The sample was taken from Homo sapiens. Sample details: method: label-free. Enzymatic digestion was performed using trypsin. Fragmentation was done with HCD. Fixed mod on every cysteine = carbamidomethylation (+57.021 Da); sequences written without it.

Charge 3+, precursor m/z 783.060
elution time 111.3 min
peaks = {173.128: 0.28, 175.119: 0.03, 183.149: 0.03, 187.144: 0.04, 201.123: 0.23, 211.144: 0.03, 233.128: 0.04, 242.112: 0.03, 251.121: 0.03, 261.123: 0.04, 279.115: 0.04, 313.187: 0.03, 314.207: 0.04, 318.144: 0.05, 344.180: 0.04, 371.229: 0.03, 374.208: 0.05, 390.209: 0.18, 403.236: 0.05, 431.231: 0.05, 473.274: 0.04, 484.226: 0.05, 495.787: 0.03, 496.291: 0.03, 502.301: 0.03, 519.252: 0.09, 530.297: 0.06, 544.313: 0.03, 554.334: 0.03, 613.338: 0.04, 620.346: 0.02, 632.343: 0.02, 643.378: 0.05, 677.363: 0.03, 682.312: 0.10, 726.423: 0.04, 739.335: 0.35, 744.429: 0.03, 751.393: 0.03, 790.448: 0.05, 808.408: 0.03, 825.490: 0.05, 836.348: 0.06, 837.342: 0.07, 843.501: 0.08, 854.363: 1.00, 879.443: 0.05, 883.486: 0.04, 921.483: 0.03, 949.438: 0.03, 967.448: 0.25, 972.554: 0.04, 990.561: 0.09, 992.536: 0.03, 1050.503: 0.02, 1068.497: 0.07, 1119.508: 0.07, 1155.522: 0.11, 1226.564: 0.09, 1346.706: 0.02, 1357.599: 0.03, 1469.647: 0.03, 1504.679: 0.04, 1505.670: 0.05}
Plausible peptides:
1. SLLGPYLVFMASTIN[+0.9840]GYEGTGR (almost certain)
Modifications: deamidation on N15; Chemical formula: C106H163N25O33S; Calculated mass: 2346.1566 Da; Intensity explained: 80%; Bond coverage: 16 of 21; Organism: Homo sapiens; Residues whose order the peaks leave open: S1-L2, P5-L7, G19-G21
Ions assigned:
173.128 a2+
175.119 y1+
201.123 b2+
233.128 int. PY-CO
251.121 y5-H2O++
261.123 int. PY
279.115 int. FM
314.207 b3+
318.144 int. GPY
371.229 b4+
374.208 int. PYL
390.209 y4+
431.231 int. LGPY
473.274 int. PYLV
484.226 y9++
519.252 y5+
613.338 b6-H2O+
620.346 int. PYLVF
682.312 y6+
726.423 b7-H2O+
739.335 y7+
744.429 b7+
825.490 b8-H2O+
836.348 y8-H2O+
837.342 y8-NH3+
843.501 b8+
854.363 y8+
949.438 y9-H2O+
967.448 y9+
972.554 b9-H2O+
990.561 b9+
1068.497 y10+
1155.522 y11+
1226.564 y12+
1357.599 y13+
1504.679 y14+
1505.670 y14+ iso1